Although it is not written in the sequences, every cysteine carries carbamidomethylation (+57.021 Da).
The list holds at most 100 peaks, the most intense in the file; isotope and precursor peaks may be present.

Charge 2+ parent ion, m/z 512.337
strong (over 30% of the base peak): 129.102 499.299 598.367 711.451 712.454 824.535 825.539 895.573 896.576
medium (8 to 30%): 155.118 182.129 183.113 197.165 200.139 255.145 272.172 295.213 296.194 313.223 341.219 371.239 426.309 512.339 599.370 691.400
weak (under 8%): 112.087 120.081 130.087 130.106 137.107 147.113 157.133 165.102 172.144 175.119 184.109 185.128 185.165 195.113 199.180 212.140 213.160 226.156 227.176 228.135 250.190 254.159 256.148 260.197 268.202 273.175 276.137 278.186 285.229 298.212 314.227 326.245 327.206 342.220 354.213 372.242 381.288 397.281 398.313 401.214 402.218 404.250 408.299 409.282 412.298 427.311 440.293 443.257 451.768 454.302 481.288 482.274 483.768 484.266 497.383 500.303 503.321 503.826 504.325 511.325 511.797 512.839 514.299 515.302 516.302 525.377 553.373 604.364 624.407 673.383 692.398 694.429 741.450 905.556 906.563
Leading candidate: KAILVQVPR (secure, 99%)
Calculated monoisotopic mass: 1022.6600 Da; Backbone bonds with an ion: 8 of 8; Observed mass: 1022.659 Da; Order not shown by the fragments: none
Interpreted peaks: 711.451 is y6 | 895.573 is y8 | 824.535 is y7 | 598.367 is y5 | 896.576 is y8 M+1 | 499.299 is y4 | 712.454 is y6 M+1 | 825.539 is y7 M+1 | 255.145 is y2-NH3 | 272.172 is y2 | 295.213 is b3-H2O | 313.223 is b3 | 200.139 is b2 | 599.370 is y5 M+1 | 183.113 is b2-NH3 | 371.239 is y3 | 341.219 is int(LVQ) | 512.339 is parent++ | 182.129 is b2-H2O | 426.309 is b4 | 296.194 is b3-NH3 | 175.119 is y1 | 199.180 is int(IL-CO) | 228.135 is int(VQ) | 285.229 is a3 | 398.313 is a4 | 298.212 is int(AIL) | 227.176 is int(IL) | 500.303 is y4 M+1 | 354.213 is y3-NH3 | 512.839 is parent++ M+1 | 481.288 is y4-H2O | 482.274 is y4-NH3 | 185.128 is int(AI) | 525.377 is b5 | 454.302 is int(ILVQ) | 397.281 is int(AILV) | 157.133 is int(AI-CO) | 503.826 is parent-NH3++ | 185.165 is int(LV-CO) | 213.160 is int(LV) | 172.144 is a2 | 273.175 is y2 M+1 | 497.383 is a5 | 694.429 is y6-NH3 | 408.299 is b4-H2O | 504.325 is parent-NH3++ M+1 | 256.148 is y2-NH3 M+1 | 326.245 is int(ILV) | 409.282 is b4-NH3 | 314.227 is b3 M+1 | 427.311 is b4 M+1 | 342.220 is int(LVQ) M+1 | 372.242 is y3 M+1 | 112.087 is imm. R-NH3

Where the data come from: Sample conditions: run type: standard. Fragmentation by HCD. The sample consists of synthetic peptides.